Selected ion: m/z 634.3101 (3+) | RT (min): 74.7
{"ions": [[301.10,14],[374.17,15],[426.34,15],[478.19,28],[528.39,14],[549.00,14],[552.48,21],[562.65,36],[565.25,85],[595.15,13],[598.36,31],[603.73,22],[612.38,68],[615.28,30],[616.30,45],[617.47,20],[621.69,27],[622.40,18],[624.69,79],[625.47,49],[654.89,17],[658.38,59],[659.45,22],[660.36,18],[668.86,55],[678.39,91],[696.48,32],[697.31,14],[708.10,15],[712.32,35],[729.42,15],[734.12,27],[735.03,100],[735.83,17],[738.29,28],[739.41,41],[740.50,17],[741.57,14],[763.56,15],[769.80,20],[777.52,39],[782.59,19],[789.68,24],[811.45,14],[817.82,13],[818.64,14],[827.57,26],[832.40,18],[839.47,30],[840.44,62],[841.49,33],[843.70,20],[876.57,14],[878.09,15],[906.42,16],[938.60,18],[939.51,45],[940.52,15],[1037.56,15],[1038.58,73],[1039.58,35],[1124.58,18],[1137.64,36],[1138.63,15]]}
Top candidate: FKEINEAYEVLSDDTK
Chance of being right: 99%
Alternative assignments: none close
Mass error: -0.9 ppm | Bonds covered: 8 of 15 | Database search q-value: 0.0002 | From protein: Chaperone protein DnaJ (dnaJ, Q182E7) | Protein's organism: Clostridioides difficile
Matched peaks: 478.19 -> y4, 565.25 -> y5, 678.39 -> y6, 777.52 -> y7, 906.42 -> y8, 832.40 -> b7, 1124.58 -> b9, 562.65 -> b9^2, 612.38 -> b10^2, 668.86 -> b11^2, 712.32 -> b12^2, 769.80 -> b13^2, 827.57 -> b14^2, 818.64 -> b14-H2O^2

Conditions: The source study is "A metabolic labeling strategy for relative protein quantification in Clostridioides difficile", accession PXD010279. Organism of origin: Clostridioides difficile 630. Conditions of this sample: strain: 630Δerm; material: cells; extract: cytosolic protein fraction; medium: brain heart infusion (BHI) complex medium; time: late exponential phase; internal standard: 15N-labelled cells grown on 15N-CDCM. Digestion: trypsin. Instrument: LTQ Orbitrap Velos; fragmentation: CID. MS2 resolution: low (0.5 m/z tolerance).